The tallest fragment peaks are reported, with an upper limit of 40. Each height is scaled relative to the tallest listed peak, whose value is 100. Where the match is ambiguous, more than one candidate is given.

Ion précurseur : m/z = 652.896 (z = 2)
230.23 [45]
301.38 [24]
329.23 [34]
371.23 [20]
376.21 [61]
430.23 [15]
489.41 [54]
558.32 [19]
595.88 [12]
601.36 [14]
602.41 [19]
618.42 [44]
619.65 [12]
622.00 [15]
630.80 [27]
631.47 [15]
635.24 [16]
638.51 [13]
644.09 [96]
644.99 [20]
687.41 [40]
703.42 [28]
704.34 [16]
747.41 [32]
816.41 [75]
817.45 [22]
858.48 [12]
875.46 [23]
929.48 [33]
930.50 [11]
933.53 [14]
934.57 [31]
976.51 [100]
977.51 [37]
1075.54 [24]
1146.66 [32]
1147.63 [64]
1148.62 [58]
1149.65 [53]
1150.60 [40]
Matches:
1) [+229.1629]-VTQEEIK[+229.1629] | highly likely
Modified residues: a TMT 6/10/11-plex tag on the N-terminus and a TMT 6/10/11-plex tag on K7; Bond coverage: 6 of 6; Order not shown by the fragments: none
Peak labels: 329.23 b1, 376.21 y1, 430.23 b2, 489.41 y2, 558.32 b3, 601.36 y3-NH3, 618.42 y3, 644.09 prec-H2O++, 687.41 b4, 747.41 y4, 816.41 b5, 817.45 b5 M+1, 858.48 y5-NH3, 875.46 y5, 929.48 b6, 930.50 b6 M+1, 976.51 y6, 977.51 y6 M+1

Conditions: The sample analysed here came from Homo sapiens. Conditions of this sample: strain: OCI-AML3; material: cells. Enzyme used for proteolysis: trypsin. Peptide fragmentation: CID. Expect fragment mass errors of up to 0.5 m/z.